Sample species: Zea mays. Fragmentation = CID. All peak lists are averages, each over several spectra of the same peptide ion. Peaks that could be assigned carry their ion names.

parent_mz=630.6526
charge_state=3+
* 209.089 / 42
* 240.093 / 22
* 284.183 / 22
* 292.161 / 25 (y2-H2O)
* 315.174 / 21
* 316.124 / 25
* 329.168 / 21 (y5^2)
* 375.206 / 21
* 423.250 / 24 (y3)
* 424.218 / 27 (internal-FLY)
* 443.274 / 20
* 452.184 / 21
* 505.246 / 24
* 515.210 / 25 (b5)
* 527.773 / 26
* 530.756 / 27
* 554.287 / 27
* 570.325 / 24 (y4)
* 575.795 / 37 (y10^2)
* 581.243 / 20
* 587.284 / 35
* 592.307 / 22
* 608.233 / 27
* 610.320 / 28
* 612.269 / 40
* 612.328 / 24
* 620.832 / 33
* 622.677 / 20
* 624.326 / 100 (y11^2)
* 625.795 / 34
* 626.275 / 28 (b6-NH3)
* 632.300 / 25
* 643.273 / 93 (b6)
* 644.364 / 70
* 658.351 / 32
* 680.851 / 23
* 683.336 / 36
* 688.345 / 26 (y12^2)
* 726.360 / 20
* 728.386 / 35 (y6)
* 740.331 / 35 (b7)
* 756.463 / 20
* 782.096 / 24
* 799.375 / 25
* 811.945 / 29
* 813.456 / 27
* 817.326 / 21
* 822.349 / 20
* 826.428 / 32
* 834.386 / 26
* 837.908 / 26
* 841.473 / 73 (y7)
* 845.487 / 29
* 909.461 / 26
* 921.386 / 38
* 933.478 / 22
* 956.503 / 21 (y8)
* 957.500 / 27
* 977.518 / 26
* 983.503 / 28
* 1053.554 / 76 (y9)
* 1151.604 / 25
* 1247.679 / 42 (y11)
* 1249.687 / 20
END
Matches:
- GAAWEQPPPDLASFLYK (99%)
Modified residues: none | Calculated monoisotopic mass: 1888.9359 Da | Explained intensity: 36%